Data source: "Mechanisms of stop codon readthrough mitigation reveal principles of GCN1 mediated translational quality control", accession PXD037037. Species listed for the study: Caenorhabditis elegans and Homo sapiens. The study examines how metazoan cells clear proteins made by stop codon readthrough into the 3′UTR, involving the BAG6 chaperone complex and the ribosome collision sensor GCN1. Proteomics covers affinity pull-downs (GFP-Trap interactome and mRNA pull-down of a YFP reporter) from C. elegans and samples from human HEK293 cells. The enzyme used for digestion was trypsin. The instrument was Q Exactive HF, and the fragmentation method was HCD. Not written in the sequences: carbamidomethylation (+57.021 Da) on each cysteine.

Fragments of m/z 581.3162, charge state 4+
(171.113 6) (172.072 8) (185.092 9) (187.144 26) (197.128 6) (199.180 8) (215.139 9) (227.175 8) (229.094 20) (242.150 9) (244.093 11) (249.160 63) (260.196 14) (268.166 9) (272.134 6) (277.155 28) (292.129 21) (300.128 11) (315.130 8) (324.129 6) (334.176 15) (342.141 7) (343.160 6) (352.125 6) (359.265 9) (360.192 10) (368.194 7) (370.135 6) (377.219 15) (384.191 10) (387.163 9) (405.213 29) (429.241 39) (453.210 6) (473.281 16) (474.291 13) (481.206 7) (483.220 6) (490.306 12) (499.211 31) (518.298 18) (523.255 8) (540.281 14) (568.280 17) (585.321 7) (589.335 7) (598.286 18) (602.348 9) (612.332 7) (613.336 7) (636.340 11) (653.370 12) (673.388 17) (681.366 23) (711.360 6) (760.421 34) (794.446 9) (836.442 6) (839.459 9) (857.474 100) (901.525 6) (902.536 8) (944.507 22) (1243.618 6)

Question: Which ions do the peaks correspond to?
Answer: 171.113: internal LG, 172.072: internal GN, 185.092: internal SP, 187.144: internal TL-CO, 197.128: internal TL-H2O, 199.180: internal LL-CO, 215.139: internal TL, 227.175: internal LL, 229.094: internal GGN, 242.150: internal LGA, 244.093: internal QD, 249.160: a2, 260.196: y2, 277.155: b2, 292.129: internal GAY, 300.128: internal GGNA, 315.130: internal AQD, 334.176: b3, 343.160: internal QDV, 359.265: y3, 377.219: a4, 384.191: internal PSAQ, 405.213: b4, 429.241: y8++, 474.291: y4, 499.211: internal PSAQD, 540.281: a5, 568.280: b5, 585.321: y5-NH3, 598.286: internal PSAQDV, 602.348: y5, 653.370: a6, 673.388: y6, 681.366: b6, 760.421: y7, 794.446: b7, 839.459: y8-H2O, 857.474: y8, 944.507: y9, 1243.618: y13

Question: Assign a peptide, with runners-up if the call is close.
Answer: YLGAYLLATLGGNASPSAQDVLK
Estimated probability: 0.99
Next best: nothing close